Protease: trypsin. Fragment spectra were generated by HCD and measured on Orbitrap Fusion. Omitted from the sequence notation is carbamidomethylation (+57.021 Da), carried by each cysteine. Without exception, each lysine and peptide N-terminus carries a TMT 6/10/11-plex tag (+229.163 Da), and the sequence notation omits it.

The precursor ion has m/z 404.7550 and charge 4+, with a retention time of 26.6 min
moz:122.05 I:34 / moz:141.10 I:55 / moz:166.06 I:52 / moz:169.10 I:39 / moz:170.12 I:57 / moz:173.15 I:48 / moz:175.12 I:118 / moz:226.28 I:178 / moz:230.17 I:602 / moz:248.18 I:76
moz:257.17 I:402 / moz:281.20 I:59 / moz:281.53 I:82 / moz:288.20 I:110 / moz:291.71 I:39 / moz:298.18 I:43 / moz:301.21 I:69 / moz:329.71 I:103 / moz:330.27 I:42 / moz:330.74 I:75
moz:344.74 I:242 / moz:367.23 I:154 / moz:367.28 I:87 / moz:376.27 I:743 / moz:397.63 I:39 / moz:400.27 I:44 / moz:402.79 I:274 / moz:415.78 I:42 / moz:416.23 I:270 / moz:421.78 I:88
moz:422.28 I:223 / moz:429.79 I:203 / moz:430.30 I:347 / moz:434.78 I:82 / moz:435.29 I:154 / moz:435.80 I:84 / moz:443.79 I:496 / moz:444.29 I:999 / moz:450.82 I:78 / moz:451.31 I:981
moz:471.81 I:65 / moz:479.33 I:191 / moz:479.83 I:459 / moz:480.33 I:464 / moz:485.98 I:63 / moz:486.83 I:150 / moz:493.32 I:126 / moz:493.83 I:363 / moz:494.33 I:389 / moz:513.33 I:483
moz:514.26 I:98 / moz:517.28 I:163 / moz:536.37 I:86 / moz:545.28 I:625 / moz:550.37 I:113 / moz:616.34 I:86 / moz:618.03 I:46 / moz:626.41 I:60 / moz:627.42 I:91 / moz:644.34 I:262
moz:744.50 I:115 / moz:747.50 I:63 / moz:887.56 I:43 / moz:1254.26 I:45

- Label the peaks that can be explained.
  376.27  y(1) +K
367.28  y(2)++ +K
402.79  y(3)++ +A
451.31  y(4)++ +P
486.83  y(5)++ +A
536.37  y(6)++ +V
301.21  b(1) +A
416.23  b(2) +D
545.28  b(3) +E
644.34  b(4) +V
517.28  a(3)
616.34  a(4)
230.17  tag ion

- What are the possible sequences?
  ADEVAPAKK
Confidence in the match: 0.99

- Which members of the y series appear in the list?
  y1, y2, y3, y4, y5 and y6.

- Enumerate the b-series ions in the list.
  b1, b2, b3 and b4.

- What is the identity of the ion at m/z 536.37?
  m/z 536.37 is due to y(6)++, that is, the last 6 residues (VAPAKK), charge 2+.